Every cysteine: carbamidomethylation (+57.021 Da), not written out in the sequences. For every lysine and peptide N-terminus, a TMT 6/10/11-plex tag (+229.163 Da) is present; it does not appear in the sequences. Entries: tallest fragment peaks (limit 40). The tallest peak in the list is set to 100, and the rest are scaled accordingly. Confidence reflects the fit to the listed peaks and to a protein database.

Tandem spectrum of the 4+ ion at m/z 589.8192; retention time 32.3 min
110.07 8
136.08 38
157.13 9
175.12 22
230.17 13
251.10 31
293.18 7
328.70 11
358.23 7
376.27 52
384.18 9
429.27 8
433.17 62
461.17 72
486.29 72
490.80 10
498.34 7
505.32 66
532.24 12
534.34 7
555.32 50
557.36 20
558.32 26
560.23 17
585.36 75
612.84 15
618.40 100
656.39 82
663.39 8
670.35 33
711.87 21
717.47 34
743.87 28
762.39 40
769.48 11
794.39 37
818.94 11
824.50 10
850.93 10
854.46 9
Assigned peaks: 175.12 y1 +R, 498.34 y4 +PLI, 824.50 y7 +PQT, 490.80 y8(2+) +R, 555.32 y9(2+) +E, 612.84 y10(2+) +D, 670.35 y11(2+) +D, 743.87 y12(2+) +M(ox), 794.39 y13(2+) +T, 850.93 y14(2+) +L, 358.23 b2 +GA, 429.27 b3 +A, 486.29 b4 +G, 585.36 b5 +V, 656.39 b6 +A, 769.48 b7 +L, 711.87 y12-CH4SO(2+), 762.39 y13-CH4SO(2+), 818.94 y14-CH4SO(2+), 557.36 a5, 230.17 whole tag
Call: GAAGVALTM(ox)DDERPQTPLIR
Posterior probability: 0.99
Mods: oxidation on M9; Elemental formula: C97[13C]4H171N28[15N]O33S; Precursor error: +2.4 ppm; Intensity explained: 50%; Precursor neutral mass: 2355.248 Da

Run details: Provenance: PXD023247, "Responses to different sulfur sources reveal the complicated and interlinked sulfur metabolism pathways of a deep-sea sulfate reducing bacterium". The sample analysed here came from Oceanidesulfovibrio marinus. Sample details: run type: fraction series; strain: CS1; material: cells. Protein digestion was performed with trypsin. Fragmentation: HCD; instrument: Q Exactive Plus.